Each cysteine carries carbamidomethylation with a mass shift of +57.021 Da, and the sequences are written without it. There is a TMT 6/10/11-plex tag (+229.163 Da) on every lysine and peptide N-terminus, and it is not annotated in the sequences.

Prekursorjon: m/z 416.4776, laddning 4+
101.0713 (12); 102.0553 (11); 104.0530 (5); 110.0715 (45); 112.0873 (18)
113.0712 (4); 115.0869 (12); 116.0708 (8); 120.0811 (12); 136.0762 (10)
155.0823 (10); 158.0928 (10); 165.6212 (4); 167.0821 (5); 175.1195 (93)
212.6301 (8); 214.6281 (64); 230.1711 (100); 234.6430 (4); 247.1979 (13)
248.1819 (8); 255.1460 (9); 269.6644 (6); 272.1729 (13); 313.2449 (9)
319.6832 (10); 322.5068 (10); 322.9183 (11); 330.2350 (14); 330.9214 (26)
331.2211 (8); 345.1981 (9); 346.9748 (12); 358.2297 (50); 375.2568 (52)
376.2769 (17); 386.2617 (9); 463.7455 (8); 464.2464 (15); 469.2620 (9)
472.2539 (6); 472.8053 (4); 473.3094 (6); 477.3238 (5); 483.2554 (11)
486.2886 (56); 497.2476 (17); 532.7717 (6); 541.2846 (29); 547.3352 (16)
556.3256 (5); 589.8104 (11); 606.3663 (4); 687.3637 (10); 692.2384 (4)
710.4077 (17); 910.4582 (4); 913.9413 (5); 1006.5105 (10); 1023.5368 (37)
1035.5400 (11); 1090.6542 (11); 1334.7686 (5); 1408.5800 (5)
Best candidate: QQPGPSEHIERR (99%)
Modified residues: only the fixed ones
Theoretical neutral mass: 1661.8801 Da
Explained intensity: 48%
Bond coverage: 7 of 11
Source protein: Vasodilator-stimulated phosphoprotein (VASP, P50552)
Residues: 144-155
Protein's organism: Homo sapiens
Neutral mass: 1661.881 Da
Residues the ladder does not order: P3-G4, S6-E7, H8-E10
Peak assignments: 230.1711 is whole tag | 175.1195 is y1 | 486.2886 is b2 | 358.2297 is b1 | 110.0715 is imm. H | 1023.5368 is y8 | 112.0873 is imm. R-NH3 | 710.4077 is y5 | 330.2350 is a1 | 101.0713 is imm. Q | 102.0553 is imm. E | 158.0928 is y1-NH3 | 1006.5105 is y8-NH3 | 469.2620 is b2-NH3 | 331.2211 is y2 | 463.7455 is y7^2+ | 556.3256 is y4-NH3

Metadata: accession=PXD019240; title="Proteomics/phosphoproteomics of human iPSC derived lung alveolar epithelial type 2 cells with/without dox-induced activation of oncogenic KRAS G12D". The specimen is from Homo sapiens. Sample details: strain: iPSC line with NKX2-1 GFP and SFTPC tdTomato reporters; material: iPSC-derived alveolar epithelial type 2 cells; genotype: doxycycline-inducible KRAS G12D in AAVS1; extract: whole proteome; tmt mix: doxycycline vs vehicle. Proteolysis: trypsin. Which instrument? Q Exactive HF-X. Processing: isotope clusters collapsed and converted to charge 1; other peaks left as measured.